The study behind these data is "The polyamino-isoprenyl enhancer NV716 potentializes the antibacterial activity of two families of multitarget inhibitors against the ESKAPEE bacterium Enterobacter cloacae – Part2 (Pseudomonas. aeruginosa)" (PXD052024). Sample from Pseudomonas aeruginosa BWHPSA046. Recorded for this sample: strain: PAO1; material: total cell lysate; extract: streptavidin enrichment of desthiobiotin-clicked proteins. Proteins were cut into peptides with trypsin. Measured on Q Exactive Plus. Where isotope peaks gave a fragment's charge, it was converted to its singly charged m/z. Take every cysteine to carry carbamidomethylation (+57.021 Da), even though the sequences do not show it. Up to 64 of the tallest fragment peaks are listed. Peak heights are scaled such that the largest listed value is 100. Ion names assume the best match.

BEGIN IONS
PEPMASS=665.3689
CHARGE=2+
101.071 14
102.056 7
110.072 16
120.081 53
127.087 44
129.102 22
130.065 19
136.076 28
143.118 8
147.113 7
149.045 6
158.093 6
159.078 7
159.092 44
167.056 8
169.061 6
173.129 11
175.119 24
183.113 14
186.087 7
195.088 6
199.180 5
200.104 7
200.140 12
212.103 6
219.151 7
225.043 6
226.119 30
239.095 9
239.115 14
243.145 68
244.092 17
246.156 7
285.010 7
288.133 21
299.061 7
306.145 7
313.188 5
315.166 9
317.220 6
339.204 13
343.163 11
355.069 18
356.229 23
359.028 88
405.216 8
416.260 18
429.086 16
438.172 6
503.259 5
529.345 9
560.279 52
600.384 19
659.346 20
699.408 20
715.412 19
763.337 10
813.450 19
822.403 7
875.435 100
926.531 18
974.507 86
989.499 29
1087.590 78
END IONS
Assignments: 875.435 -> y8, 974.507 -> y9, 1087.590 -> y10, 243.145 -> b2, 226.119 -> b2-17, 175.119 -> y1, 356.229 -> b3, 715.412 -> y7, 600.384 -> y6, 416.260 -> y4, 339.204 -> b3-17, 529.345 -> y5, 158.093 -> y1-17, 313.188 -> int. ALGA
Proposed peptide: AK[+43.0058]IVCDALGALR
Confidence: 85%
Alternatives: [+43.0058]-AKIVCDALGALR (5%)
The site of the modification is ambiguous.
Formula: C56H100N18O17S | Calculated monoisotopic mass: 1328.7235 Da | Mass error: -0.2 ppm | Explained intensity: 38% | Bond coverage: 8 of 11 | From protein: Aspartate--tRNA(Asp/Asn) ligase (aspS, Q51422) | Position in protein: 402-413